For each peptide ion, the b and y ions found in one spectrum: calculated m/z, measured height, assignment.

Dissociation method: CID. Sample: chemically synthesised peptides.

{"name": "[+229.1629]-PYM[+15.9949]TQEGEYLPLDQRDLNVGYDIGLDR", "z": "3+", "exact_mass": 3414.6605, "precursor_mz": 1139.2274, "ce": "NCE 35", "msms": {"1118.07": [100, "y19^2+"],"817.42": [24, "y14^2+"],"1422.17": [20, "b22^2+"],"1390.18": [14, "y24^2+"],"1621.28": [11, "b26^2+"],"573.34": [10, "y5"],"1782.85": [10, "b13"],"1091.52": [6, "b16^2+"],"1211.11": [4, "y21^2+"],"1234.64": [4, "y11"],"1457.68": [4, "b10"],"980.00": [3, "y17^2+"],"995.47": [2, "b6"],"1121.56": [2, "y10"],"1181.53": [2, "b8"],"1344.60": [2, "b9"],"908.45": [1, "y8"],"931.47": [1, "y16^2+"],"1007.52": [1, "y9"],"1036.54": [1, "y18^2+"],"1254.62": [1, "b19^2+"],"1275.63": [1, "y22^2+"]}}

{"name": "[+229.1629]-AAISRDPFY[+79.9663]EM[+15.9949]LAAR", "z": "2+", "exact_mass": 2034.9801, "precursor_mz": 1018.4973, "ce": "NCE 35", "msms": {"843.49": [100, "b6"],"1193.51": [63, "y9"],"728.46": [9, "b5"],"940.54": [6, "b7"],"1459.68": [6, "b10"],"868.40": [5, "y14^2+"],"485.33": [3, "b3"],"572.36": [3, "b4"],"931.44": [3, "b14^2+"],"1096.45": [3, "y8"],"1308.53": [3, "y10"],"1861.88": [3, "b14"],"372.24": [2, "b2"],"730.34": [2, "b10^2+"],"832.88": [2, "y13^2+"],"860.40": [2, "b12^2+"],"895.92": [2, "b13^2+"],"1087.61": [2, "b8"],"1330.64": [2, "b9"],"1551.67": [2, "y12"],"1719.80": [2, "b12"],"317.19": [1, "y3"],"577.31": [1, "y5"],"706.36": [1, "y6"],"949.38": [1, "y7"],"1790.84": [1, "b13"]}}

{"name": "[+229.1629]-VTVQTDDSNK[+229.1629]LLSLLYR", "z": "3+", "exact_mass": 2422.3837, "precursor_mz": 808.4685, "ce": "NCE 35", "msms": {"718.45": [100, "y10^2+"],"775.96": [59, "y11^2+"],"1048.08": [37, "y16^2+"],"988.51": [33, "b7"],"873.49": [25, "b6"],"887.01": [15, "b12^2+"],"1043.61": [15, "b15^2+"],"773.93": [14, "b10^2+"],"987.07": [10, "b14^2+"],"997.56": [9, "y15^2+"],"1125.14": [9, "b16^2+"],"329.24": [8, "b1"],"948.03": [8, "y14^2+"],"930.53": [7, "b13^2+"],"884.00": [6, "y13^2+"],"430.29": [5, "b2"],"651.38": [5, "y5"],"657.41": [5, "b4"],"764.47": [5, "y6"],"529.35": [4, "b3"],"830.47": [4, "b11^2+"],"877.55": [4, "y7"],"617.91": [3, "y8^2+"],"674.93": [3, "y9^2+"],"338.18": [2, "y2"],"451.27": [2, "y3"],"758.46": [2, "b5"],"833.47": [2, "y12^2+"],"564.35": [1, "y4"],"1435.88": [1, "y10"]}}

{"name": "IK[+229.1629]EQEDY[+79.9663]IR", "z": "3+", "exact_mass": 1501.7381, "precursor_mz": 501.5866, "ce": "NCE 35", "msms": {"471.35": [100, "b2"],"646.26": [64, "y4"],"486.76": [44, "b6^2+"],"600.39": [34, "b3"],"364.73": [33, "b4^2+"],"775.30": [31, "y5"],"429.25": [26, "b5^2+"],"452.18": [26, "y6^2+"],"531.23": [21, "y3"],"695.33": [19, "y8^2+"],"288.20": [18, "y2"],"388.15": [18, "y5^2+"],"175.12": [13, "y1"],"300.70": [12, "b3^2+"],"664.82": [10, "b8^2+"],"728.45": [9, "b4"],"516.71": [7, "y7^2+"],"236.18": [6, "b2^2+"],"608.28": [5, "b7^2+"],"323.63": [4, "y4^2+"],"1032.40": [2, "y7"],"903.36": [1, "y6"]}}

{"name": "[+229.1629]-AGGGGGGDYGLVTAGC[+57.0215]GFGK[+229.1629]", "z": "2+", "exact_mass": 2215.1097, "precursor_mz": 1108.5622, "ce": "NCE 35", "msms": {"758.36": [100, "b8"],"1458.76": [85, "y12"],"1026.52": [62, "y8"],"854.44": [48, "y6"],"1190.60": [38, "b12"],"925.48": [30, "y7"],"1091.53": [21, "b11"],"1125.59": [20, "y9"],"1295.70": [20, "y11"],"1362.69": [16, "b14"],"978.45": [15, "b10"],"433.30": [14, "y2"],"637.39": [14, "y4"],"1291.65": [14, "b13"],"529.29": [13, "b5"],"921.43": [13, "b9"],"797.42": [12, "y5"],"1783.83": [9, "b18"],"1579.74": [8, "b16"],"1915.92": [8, "y19"],"1687.83": [7, "y15"],"1238.68": [6, "y10"],"1419.71": [6, "b15"],"376.28": [5, "y1"],"580.37": [5, "y3"],"586.31": [5, "b6"],"1858.90": [5, "y18"],"643.34": [4, "b7"],"1840.85": [4, "b19"],"472.27": [3, "b4"],"1573.79": [3, "y13"],"1630.81": [3, "y14"],"1636.76": [3, "b17"],"1744.85": [3, "y16"],"1801.87": [3, "y17"],"358.23": [2, "b2"],"415.25": [2, "b3"],"929.95": [1, "y18^2+"]}}

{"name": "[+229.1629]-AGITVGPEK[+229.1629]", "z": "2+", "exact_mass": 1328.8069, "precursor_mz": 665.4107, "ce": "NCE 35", "msms": {"859.51": [100, "y6"],"572.36": [86, "b4"],"471.31": [68, "b3"],"376.28": [66, "y1"],"602.37": [64, "y3"],"758.46": [56, "y5"],"728.45": [51, "b6"],"358.23": [44, "b2"],"659.39": [36, "y4"],"671.43": [36, "b5"],"1029.61": [36, "y8"],"954.55": [31, "b8"],"301.21": [20, "b1"],"972.59": [20, "y7"],"505.32": [10, "y2"],"330.20": [5, "y4^2+"],"486.80": [3, "y7^2+"],"430.26": [2, "y6^2+"],"515.31": [1, "y8^2+"],"825.50": [1, "b7"]}}

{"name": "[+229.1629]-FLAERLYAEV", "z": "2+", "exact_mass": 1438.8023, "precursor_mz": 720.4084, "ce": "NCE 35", "msms": {"661.87": [100, "b9^2+"],"597.35": [26, "b8^2+"],"561.36": [24, "b3"],"1063.58": [21, "y9"],"690.40": [16, "b4"],"950.49": [16, "y8"],"377.24": [14, "b1"],"750.41": [14, "y6"],"423.76": [11, "b5^2+"],"490.32": [11, "b2"],"480.30": [5, "b6^2+"],"879.46": [5, "y7"],"1193.69": [4, "b8"],"1122.65": [3, "b7"],"846.50": [2, "b5"],"959.59": [2, "b6"],"1322.73": [1, "b9"]}}

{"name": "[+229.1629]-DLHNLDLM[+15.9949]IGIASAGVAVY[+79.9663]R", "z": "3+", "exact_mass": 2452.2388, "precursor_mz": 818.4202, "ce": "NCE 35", "msms": {"776.42": [100, "b12^2+"],"684.36": [62, "b10^2+"],"599.31": [55, "b8^2+"],"744.34": [51, "y6"],"740.91": [46, "b11^2+"],"902.41": [36, "y8"],"933.50": [35, "b16^2+"],"969.02": [35, "b17^2+"],"588.25": [32, "y4"],"973.45": [31, "y9"],"1018.56": [26, "b18^2+"],"655.85": [25, "b9^2+"],"687.32": [24, "y5"],"1143.56": [24, "y11"],"883.97": [21, "b15^2+"],"758.88": [13, "y14^2+"],"855.46": [13, "b14^2+"],"517.22": [12, "y3"],"1140.07": [12, "b19^2+"],"525.79": [11, "b7^2+"],"418.15": [10, "y2"],"1050.58": [10, "b7"],"572.28": [9, "y11^2+"],"702.34": [9, "y13^2+"],"937.49": [9, "b6"],"469.25": [8, "b6^2+"],"595.34": [7, "b3"],"458.28": [6, "b2"],"628.82": [6, "y12^2+"],"709.38": [6, "b4"],"1086.53": [6, "y10"],"1256.64": [6, "y12"],"929.96": [5, "y17^2+"],"1197.61": [5, "b8"],"1480.80": [5, "b11"],"345.20": [4, "b1"],"355.20": [4, "b4^2+"],"543.77": [4, "y10^2+"],"872.94": [4, "y16^2+"],"998.49": [4, "y18^2+"],"344.16": [3, "y5^2+"],"411.74": [3, "b5^2+"],"1310.70": [3, "b9"],"487.23": [2, "y9^2+"],"822.47": [2, "b5"],"1055.03": [2, "y19^2+"],"1403.68": [2, "y13"],"451.71": [1, "y8^2+"],"819.94": [1, "b13^2+"],"1367.72": [1, "b10"]}}

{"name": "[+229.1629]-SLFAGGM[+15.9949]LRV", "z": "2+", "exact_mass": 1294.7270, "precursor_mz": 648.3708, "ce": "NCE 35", "msms": {"589.83": [100, "b9^2+"],"577.35": [75, "b3"],"866.46": [40, "y8"],"317.20": [35, "b1"],"430.29": [35, "b2"],"719.39": [30, "y7"],"909.47": [30, "b7"],"979.54": [25, "y9"],"762.43": [20, "b6"],"705.41": [15, "b5"],"1022.55": [15, "b8"],"387.27": [10, "y3"],"591.33": [10, "y5"]}}

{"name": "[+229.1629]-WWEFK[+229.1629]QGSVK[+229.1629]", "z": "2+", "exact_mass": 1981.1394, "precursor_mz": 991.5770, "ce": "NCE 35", "msms": {"1251.78": [100, "y7"],"783.96": [99, "y9^2+"],"731.37": [95, "b3"],"1566.90": [87, "y9"],"376.28": [85, "y1"],"1606.88": [75, "b9"],"619.40": [70, "y4"],"1235.70": [58, "b5"],"626.39": [52, "y7^2+"],"1363.76": [49, "b6"],"1380.83": [49, "y8"],"1104.71": [44, "y6"],"416.25": [42, "b1"],"747.46": [42, "y5"],"1507.81": [42, "b8"],"754.41": [34, "b8^2+"],"602.33": [33, "b2"],"878.44": [31, "b4"],"803.94": [30, "b9^2+"],"618.35": [23, "b5^2+"],"475.34": [22, "y2"],"690.92": [19, "y8^2+"],"682.38": [15, "b6^2+"],"1420.78": [15, "b7"],"552.86": [11, "y6^2+"],"562.38": [11, "y3"],"710.89": [10, "b7^2+"]}}

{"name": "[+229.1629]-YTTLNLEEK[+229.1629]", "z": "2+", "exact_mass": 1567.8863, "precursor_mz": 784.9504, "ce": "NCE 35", "msms": {"1176.67": [100, "y8"],"861.49": [96, "y5"],"505.32": [78, "y2"],"1064.58": [75, "b7"],"822.46": [65, "b5"],"708.41": [64, "b4"],"634.36": [60, "y3"],"376.28": [59, "y1"],"1075.62": [59, "y7"],"393.23": [53, "b1"],"595.33": [50, "b3"],"935.54": [50, "b6"],"1193.63": [50, "b8"],"747.45": [48, "y4"],"974.57": [48, "y6"],"494.28": [37, "b2"],"487.79": [11, "y6^2+"]}}